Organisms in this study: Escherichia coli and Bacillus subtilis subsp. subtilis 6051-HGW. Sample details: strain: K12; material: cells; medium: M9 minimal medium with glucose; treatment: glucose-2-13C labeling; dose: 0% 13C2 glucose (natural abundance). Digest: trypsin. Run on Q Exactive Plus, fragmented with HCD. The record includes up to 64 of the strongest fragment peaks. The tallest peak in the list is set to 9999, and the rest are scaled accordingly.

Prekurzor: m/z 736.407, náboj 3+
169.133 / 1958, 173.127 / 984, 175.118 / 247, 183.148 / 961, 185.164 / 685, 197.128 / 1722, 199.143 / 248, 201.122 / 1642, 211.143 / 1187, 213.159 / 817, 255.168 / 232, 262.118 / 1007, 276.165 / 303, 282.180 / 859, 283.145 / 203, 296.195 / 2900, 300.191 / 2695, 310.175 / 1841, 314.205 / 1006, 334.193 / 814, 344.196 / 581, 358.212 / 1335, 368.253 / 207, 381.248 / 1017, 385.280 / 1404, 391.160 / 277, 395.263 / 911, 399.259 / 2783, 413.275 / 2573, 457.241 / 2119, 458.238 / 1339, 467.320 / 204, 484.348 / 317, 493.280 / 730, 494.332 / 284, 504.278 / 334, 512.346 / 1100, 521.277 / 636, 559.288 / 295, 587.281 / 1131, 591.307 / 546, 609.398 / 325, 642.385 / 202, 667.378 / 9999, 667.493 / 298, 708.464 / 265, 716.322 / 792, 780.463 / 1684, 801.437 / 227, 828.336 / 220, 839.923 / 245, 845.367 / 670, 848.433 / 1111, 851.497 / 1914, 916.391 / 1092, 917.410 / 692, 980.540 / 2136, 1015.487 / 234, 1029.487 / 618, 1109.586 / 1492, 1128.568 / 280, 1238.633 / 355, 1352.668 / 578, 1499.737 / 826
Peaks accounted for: y2 at 310.175, y3 at 457.241, y5 at 667.378, y5²⁺ at 334.193, y6 at 780.463, y7 at 851.497, y8 at 980.540, y9 at 1109.586, y10 at 1238.633, y11 at 1352.668, y12 at 1499.737, y14²⁺ at 848.433, b2 at 201.122, b3 at 314.205, b4 at 413.275, b5 at 512.346, b6 at 609.398, b7 at 708.464, y14-NH3²⁺ at 839.923, b3-H2O at 296.195, b4-H2O at 395.263, b5-H2O at 494.332, a2 at 173.127, a4 at 385.280, a5 at 484.348, VP-CO internal at 169.133, IP-CO internal at 183.148, LV-CO internal at 185.164, VP internal at 197.128, VV internal at 199.143, IP internal at 211.143, LV internal at 213.159, FN internal at 262.118, AIP internal at 282.180, SLV internal at 300.191, PVF internal at 344.196, PIF internal at 358.212, FNE internal at 391.160, SLVV internal at 399.259, PVFN internal at 458.238, PIFY internal at 521.277, PVFNE internal at 587.281, PVFNEE internal at 716.322
Hits:
1. ISLVVPVFNEEEAIPIFYK: 99%
Modifications: none
Chemical formula: C107H163N21O29
Theoretical neutral mass: 2206.1926 Da
Bond coverage: 15 of 18
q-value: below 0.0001
Source protein: Prophage bactoprenol glucosyl transferase homolog (yfdH, P77293)
Protein positions: 3-21
Neutral mass: 2206.199 Da
Order taken from the database: I1-S2, P15-I16, Y18-K19